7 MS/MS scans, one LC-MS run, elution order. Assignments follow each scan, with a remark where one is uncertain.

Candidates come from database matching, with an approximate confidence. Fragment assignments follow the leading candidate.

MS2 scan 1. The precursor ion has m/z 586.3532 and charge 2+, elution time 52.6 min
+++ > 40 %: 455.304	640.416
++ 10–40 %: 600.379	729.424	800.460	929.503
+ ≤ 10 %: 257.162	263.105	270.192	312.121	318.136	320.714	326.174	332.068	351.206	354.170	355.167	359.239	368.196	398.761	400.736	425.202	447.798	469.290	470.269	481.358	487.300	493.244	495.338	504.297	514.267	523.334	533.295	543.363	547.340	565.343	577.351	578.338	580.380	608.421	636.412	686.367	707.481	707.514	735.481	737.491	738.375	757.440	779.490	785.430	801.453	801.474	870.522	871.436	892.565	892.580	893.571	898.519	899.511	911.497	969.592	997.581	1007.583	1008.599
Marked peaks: 543.363 y5, 640.416 y6, 320.714 y6^2, 398.761 y7^2, 455.304 y8^2, 263.105 b2, 686.367 b6, 785.430 b7, 898.519 b8, 997.581 b9, 257.162 y2-17, 779.490 y7-17, 892.580 y8-17, 1007.583 y9-17, 504.297 y9-17^2, 514.267 b4-18, 757.440 a7, 870.522 a8, 969.592 a9, 577.351 parent-18^2, 270.192 int(LR)
Plausible peptides: {"FDLRPGVIVR": "99%"}
Elemental formula: C54H90N16O13

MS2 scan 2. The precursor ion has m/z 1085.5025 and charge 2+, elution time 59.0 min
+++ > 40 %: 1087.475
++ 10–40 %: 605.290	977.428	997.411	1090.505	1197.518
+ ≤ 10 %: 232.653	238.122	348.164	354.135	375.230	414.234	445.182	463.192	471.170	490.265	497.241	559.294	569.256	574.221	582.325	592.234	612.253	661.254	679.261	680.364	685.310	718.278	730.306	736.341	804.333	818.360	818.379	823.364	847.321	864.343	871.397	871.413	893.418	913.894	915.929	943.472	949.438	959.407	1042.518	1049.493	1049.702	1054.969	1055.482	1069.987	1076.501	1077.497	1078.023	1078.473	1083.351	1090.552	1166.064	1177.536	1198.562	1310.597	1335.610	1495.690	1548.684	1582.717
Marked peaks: -
Plausible peptides: unassigned

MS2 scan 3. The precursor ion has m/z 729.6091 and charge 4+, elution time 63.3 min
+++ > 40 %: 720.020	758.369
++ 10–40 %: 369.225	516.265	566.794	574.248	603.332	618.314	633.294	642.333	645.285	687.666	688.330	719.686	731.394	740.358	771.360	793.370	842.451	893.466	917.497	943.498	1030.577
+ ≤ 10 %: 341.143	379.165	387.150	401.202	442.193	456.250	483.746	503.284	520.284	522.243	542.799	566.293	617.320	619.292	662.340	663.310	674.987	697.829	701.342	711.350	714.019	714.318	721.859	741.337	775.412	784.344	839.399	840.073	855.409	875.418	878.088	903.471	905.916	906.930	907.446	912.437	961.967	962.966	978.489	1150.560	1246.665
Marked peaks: 503.284 y4, 618.314 y5, 731.394 y6, 516.265 y8^2, 566.794 y9^2, 905.916 y14^2, 687.666 y16^3, 720.020 y17^3, 401.202 b4, 758.369 b7, 855.409 b8, 697.829 b12^2, 771.360 b13^2, 740.358 b7-18, 741.337 b7-17, 784.344 int(PHLC[Propionamide]DF)
Plausible peptides: {"LATDKNDPHLC[Propionamide]DFIETHYLN[Deamidated]EQVK": "75%", "LATDKNDPHLC[Propionamide]DFIETHYLNEQVK picked at isotope +1": "10%", "another sequence or form": "15%"}
A deamidated peptide is hard to tell from a heavier isotope of the unmodified one.

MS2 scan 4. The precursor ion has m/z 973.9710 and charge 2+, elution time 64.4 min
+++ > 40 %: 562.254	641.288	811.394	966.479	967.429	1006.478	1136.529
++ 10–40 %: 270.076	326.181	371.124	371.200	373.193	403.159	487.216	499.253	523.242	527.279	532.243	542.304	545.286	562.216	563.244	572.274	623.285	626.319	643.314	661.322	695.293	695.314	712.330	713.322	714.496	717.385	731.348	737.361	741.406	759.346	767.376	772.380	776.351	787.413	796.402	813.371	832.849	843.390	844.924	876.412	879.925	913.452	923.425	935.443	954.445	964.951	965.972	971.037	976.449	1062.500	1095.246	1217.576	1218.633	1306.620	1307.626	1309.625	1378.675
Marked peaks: 562.254 y5, 661.322 y6, 776.351 y7, 923.425 y8, 1136.529 y11, 1306.620 y13, 487.216 b6, 641.288 b8, 712.330 b9, 811.394 b10, 643.314 y6-18, 1062.500 y10-17, 1217.576 y12-18, 623.285 b8-18, 1006.478 b13-18, 964.951 parent-18^2, 1307.626 y13 13C
Plausible peptides: {"GTGGVDT[Dehydrated]AAVGGVFDVSNADR": "30%", "GT[Dehydrated]GGVDTAAVGGVFDVSNADR": "5%", "another sequence or form": "65%"}
The site of the modification is ambiguous.

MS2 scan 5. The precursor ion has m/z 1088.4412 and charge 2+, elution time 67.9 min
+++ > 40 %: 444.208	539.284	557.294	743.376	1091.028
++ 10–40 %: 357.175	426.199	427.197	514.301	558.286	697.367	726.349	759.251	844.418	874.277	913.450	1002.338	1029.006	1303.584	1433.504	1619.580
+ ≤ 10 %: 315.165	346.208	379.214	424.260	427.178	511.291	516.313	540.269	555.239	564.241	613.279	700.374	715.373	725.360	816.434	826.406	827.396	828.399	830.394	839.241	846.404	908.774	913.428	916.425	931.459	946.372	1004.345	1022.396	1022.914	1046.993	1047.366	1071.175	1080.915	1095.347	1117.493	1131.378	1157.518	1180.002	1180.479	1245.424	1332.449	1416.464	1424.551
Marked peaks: 759.251 y8, 874.277 y9, 1002.338 y10, 1245.424 y12, 1332.449 y13, 1433.504 y14, 1619.580 y15, 444.208 b4, 557.294 b5, 743.376 b6, 844.418 b7, 931.459 b8, 1416.464 y14-17, 426.199 b4-18, 427.178 b4-17, 539.284 b5-18, 540.269 b5-17, 725.360 b6-18, 726.349 b6-17, 826.406 b7-18, 827.396 b7-17, 913.450 b8-18, 1157.518 b10-17, 315.165 a3, 715.373 a6, 514.301 int(LTLW)
Plausible peptides: {"DNLTLWTSDQQDD[Dehydrated]DGGEGNN": "10%", "DNLTLWTSDQQDDD[Dehydrated]GGEGNN": "10%", "DNLTLWTSDQQDDDGGE[Dehydrated]GNN": "10%", "DNLTLWTSDQQD[Dehydrated]DDGGEGNN": "5%", "another sequence or form": "65%"}
The site of the modification is ambiguous.

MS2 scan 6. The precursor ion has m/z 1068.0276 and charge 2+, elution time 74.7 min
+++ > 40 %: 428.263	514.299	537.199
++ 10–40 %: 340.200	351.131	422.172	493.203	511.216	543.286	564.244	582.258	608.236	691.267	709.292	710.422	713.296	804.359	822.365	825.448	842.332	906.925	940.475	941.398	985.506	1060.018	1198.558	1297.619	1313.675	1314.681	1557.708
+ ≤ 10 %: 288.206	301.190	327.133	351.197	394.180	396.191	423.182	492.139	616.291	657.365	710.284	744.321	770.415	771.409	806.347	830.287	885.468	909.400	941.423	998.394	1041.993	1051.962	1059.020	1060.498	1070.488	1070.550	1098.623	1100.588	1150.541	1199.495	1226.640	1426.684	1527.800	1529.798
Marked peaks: 428.263 y4, 543.286 y5, 770.415 y7, 985.506 y9, 1226.640 y11, 1313.675 y12, 1527.800 y14, 351.131 b3, 422.172 b4, 537.199 b5, 608.236 b6, 709.292 b7, 822.365 b8, 909.400 b9, 1150.541 b11, 691.267 b7-18, 804.359 b8-18, 1059.020 parent-18^2, 1314.681 y12 13C
Plausible peptides: {"KAC[Trioxidation]ADATLSQITNNIDPVGR": "70%", "another sequence or form": "30%"}

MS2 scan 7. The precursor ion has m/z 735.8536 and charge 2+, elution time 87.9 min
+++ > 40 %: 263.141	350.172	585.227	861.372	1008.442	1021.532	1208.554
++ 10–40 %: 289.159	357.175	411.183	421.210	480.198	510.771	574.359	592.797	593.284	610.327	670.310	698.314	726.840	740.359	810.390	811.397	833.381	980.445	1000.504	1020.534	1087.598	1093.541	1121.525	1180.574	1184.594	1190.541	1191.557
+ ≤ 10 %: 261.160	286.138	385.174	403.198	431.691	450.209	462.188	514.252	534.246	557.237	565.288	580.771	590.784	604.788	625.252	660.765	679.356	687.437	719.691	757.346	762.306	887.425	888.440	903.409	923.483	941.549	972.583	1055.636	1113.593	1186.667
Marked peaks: 263.141 y2, 350.172 y3, 610.327 y5, 411.183 b3, 585.227 b4, 698.314 b5, 861.372 b6, 1008.442 b7, 1121.525 b8, 1208.554 b9, 604.788 b9^2, 1190.541 b9-18, 557.237 a4, 833.381 a6, 980.445 a7, 1093.541 a8, 1180.574 a9, 726.840 parent-18^2, 261.160 int(FI), 462.188 int(C[Propionamide]C[Propionamide]L), 625.252 int(C[Propionamide]C[Propionamide]LY)
Plausible peptides: {"VHC[Propionamide]C[Propionamide]LYFISPF": "99%"}
Elemental formula: C70H99N15O16S2

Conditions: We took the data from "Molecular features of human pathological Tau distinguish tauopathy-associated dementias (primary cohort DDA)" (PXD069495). Sampled organism(s): Homo sapiens. Sample details: material: cerebral cortex; clinical group: chronic traumatic encephalopathy; extract: sarkosyl-insoluble fraction. Protein digestion was performed with trypsin. Data acquired on timsTOF Pro.